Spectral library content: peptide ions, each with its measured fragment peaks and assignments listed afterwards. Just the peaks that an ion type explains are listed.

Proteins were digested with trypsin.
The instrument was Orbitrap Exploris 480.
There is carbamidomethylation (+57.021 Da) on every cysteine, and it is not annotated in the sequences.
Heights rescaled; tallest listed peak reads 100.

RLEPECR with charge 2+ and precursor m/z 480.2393
112.087;1.6 = Imm-R-NH3
133.043;1.1 = Imm-C(cam)
157.108;1.2 = y1-H2O
175.119;2.6 = y1
318.124;1.5 = y2-NH3
335.150;7.6 = y2
371.240;1.3 = a3
382.209;1.0 = b3-NH3
399.235;5.8 = b3
544.218;1.7 = y4-NH3
561.245;7.8 = y4
597.335;4.1 = a5
608.303;2.1 = b5-NH3
625.330;9.7 = b5
690.287;3.0 = y5
757.365;1.4 = a6
785.361;1.3 = b6
803.371;7.5 = y6
959.470;100.0 = precursor
Certainty: 99%

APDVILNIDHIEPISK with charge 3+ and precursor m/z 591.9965
110.071;9.5 = Imm-H
129.102;23.5 = y1-H2O
130.086;15.4 = y1-NH3
141.102;31.7 = a2
147.113;27.1 = y1
169.097;14.9 = b2
173.128;4.0 = internal-IS-CO
185.092;11.0 = internal-PD-CO
185.165;5.6 = internal-VI-CO
187.108;12.0 = internal-DV-CO
199.181;7.0 = internal-IL-CO
200.139;6.1 = internal-LN-CO
201.123;7.2 = internal-IS
213.087;44.2 = internal-PD
213.160;5.7 = internal-VI
215.103;13.7 = internal-DV
216.134;7.6 = y2-H2O
227.176;4.6 = internal-IL
228.135;8.5 = internal-LN
234.145;31.2 = y2
284.125;21.4 = b3
312.156;24.8 = internal-PDV
328.187;12.0 = internal-DVI
341.218;7.0 = internal-ILN
355.198;12.6 = a4
383.193;9.8 = b4
425.240;10.3 = internal-PDVI
441.269;3.6 = internal-DVIL
444.282;39.0 = y4
468.282;4.1 = a5
495.223;14.1 = internal-DHIE
496.277;4.9 = b5
555.312;12.5 = y5-H2O
573.324;10.6 = y5
652.366;4.7 = internal-PDVILN
686.410;10.2 = y6
823.467;35.8 = y7
920.481;5.1 = y8-H2O
938.493;42.5 = y8
1033.569;6.8 = y9-H2O
1051.577;24.5 = y9
1148.598;4.4 = y10-NH3
1165.620;73.4 = y10
1278.705;100.0 = y11
1391.792;68.8 = y12
1490.856;35.6 = y13
1587.866;4.7 = y14-H2O
1605.883;52.2 = y14
1702.944;69.3 = y15
Certainty: 99%

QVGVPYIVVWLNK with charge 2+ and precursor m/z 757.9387
129.102;37.1 = y1-H2O
130.086;1.3 = y1-NH3
147.113;3.2 = y1
157.097;12.0 = internal-VG
159.092;3.1 = Imm-W
169.134;4.5 = internal-VP-CO
197.129;2.1 = internal-VP
200.139;27.5 = a2
210.124;4.1 = b2-H2O
211.108;6.6 = b2-NH3
228.134;20.1 = b2
233.129;8.0 = internal-PY-CO
244.130;2.1 = y2-NH3
261.124;12.0 = internal-PY
261.156;9.4 = y2
267.145;12.1 = b3-H2O
268.130;4.5 = b3-NH3
285.156;28.5 = b3
300.171;1.3 = internal-WL
356.229;7.1 = y3-H2O
366.214;17.7 = b4-H2O
367.197;2.7 = b4-NH3
374.207;18.2 = internal-PYI
374.240;12.2 = y3
384.224;9.5 = b4
399.238;1.1 = internal-VWL
473.276;25.3 = internal-VPYI
498.306;3.6 = internal-IVVW
543.293;2.6 = y4-NH3
560.319;29.5 = y4
572.344;22.6 = internal-PYIVV
626.332;1.7 = b6-H2O
659.391;15.2 = y5
739.414;3.4 = b7-H2O
838.483;5.6 = b8-H2O
937.548;7.7 = b9-H2O
1034.601;6.6 = y8
1114.634;3.7 = y9-NH3
1123.630;3.5 = b10-H2O
1131.655;100.0 = y9
1230.724;1.3 = y10
1236.715;1.6 = b11-H2O
1287.744;17.5 = y11
Certainty: 99%

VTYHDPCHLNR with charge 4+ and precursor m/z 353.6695
110.071;75.1 = Imm-H
112.087;7.9 = Imm-R-NH3
136.076;31.1 = Imm-Y
158.092;10.0 = y1-NH3
173.128;5.8 = a2
175.119;52.9 = y1
201.124;6.0 = b2
272.136;7.9 = y2-NH3
289.162;47.1 = y2
375.166;11.0 = b9+++
402.246;22.2 = y3
524.741;5.3 = y8++
539.303;16.4 = y4
699.334;11.0 = y5
796.386;100.0 = y6
911.413;6.9 = y7
1048.482;29.2 = y8
Certainty: 99%

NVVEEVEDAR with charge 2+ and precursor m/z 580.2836
158.092;2.4 = y1-NH3
175.119;8.3 = y1
186.123;59.6 = a2
201.123;3.4 = internal-VE-CO
214.119;26.6 = b2
229.118;4.4 = internal-VE
246.156;29.5 = y2
296.160;1.4 = b3-NH3
313.187;6.5 = b3
358.161;2.7 = internal-VEE
361.183;4.0 = y3
425.203;1.0 = b4-NH3
473.198;1.3 = y4-NH3
490.225;5.4 = y4
589.293;12.8 = y5
700.324;2.5 = y6-H2O
718.335;23.7 = y6
829.367;8.0 = y7-H2O
847.378;59.5 = y7
929.425;1.1 = y8-NH3
946.446;100.0 = y8
1045.515;1.2 = y9
Certainty: 99%